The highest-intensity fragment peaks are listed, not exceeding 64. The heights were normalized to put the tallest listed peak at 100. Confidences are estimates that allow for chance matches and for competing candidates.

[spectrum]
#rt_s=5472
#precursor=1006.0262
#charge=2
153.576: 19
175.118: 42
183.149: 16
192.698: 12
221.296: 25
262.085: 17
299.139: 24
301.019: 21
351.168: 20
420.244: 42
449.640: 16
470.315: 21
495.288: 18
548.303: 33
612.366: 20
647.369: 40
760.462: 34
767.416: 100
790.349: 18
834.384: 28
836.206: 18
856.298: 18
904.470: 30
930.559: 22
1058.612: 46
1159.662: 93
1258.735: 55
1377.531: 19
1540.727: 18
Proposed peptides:
- GTGYC(cam)TLVTGAAVLVQSSVK [highly likely, 90%]
Mass error: -3.8 ppm
Explained intensity: 46%
Backbone bonds with an ion: 8 of 19
Protein's organism: Nitrospira moscoviensis
Fragment assignments: y_4 = 420.244 | y_5 = 548.303 | y_6 = 647.369 | y_7 = 760.462 | y_9 = 930.559 | y_11 = 1058.612 | y_12 = 1159.662 | y_13 = 1258.735 | b_8-H2O = 834.384 | int. C(cam)T = 262.085

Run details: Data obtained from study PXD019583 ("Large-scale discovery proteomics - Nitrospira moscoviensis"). The analysed material came from Nitrospira moscoviensis. Recorded for this sample: run type: fraction series; strain: M-1; genome: NZ_CP011801.1; material: cells; medium: NOB mineral salts medium with nitrite; setting: membrane bioreactor, steady state; extract: soluble protein fraction, high pH reversed-phase fractionated; fraction: high pH fraction 8. Digested with trypsin. The experiment used Q Exactive as its mass spectrometer.